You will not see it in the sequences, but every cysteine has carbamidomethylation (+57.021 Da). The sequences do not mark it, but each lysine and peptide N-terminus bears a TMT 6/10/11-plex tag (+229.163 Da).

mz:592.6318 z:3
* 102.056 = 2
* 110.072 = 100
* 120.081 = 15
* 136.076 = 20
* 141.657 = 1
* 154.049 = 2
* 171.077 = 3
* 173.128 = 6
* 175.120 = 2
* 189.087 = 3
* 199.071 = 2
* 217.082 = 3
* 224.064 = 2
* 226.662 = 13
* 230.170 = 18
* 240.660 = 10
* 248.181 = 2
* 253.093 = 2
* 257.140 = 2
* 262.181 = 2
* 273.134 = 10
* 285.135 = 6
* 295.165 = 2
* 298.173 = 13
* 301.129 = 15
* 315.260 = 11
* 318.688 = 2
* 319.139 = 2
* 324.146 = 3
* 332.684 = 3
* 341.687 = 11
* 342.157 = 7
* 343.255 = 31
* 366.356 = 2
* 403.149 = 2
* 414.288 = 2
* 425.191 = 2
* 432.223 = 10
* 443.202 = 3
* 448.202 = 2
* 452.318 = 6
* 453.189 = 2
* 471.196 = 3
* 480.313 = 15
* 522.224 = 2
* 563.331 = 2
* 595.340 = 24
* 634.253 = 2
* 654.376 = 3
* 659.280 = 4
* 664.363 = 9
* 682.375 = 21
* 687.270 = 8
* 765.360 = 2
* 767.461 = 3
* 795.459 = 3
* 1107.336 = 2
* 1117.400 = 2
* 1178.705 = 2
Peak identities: 110.072 H immonium | 343.255 b1 | 595.340 b3 | 682.375 b4 | 136.076 Y immonium | 230.170 whole tag | 120.081 F immonium | 480.313 b2 | 301.129 internal HY | 298.173 b3(2+) | 341.687 b4(2+) | 315.260 a1 | 273.134 internal HY-28 | 240.660 b2(2+) | 432.223 y3 | 664.363 b4-18 | 342.157 internal GFH | 285.135 internal FH | 452.318 a2 | 189.087 internal SE-28 | 767.461 a5 | 654.376 a4 | 217.082 internal SE | 795.459 b5 | 332.684 b4-18(2+) | 471.196 internal EGFH | 199.071 internal SE-18 | 295.165 y2 | 253.093 internal HD | 403.149 internal SEEG | 102.056 E immonium | 257.140 internal FH-28 | 765.360 y6
Best candidate: LHDSISEEGFHYL 99%
Matched intensity: 84%
Specificity: one end was not made by the enzyme
Residues whose order the peaks leave open: S6-E7, E8-F10, Y12-L13

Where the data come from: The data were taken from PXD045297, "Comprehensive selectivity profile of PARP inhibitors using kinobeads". The origin of the sample is Homo sapiens. Recorded for this sample: material: lysate mix of HEK293, K-562, HepG2 cells and placenta; method: kinobeads pull-down, TMT labelled. The enzyme used for digestion was trypsin.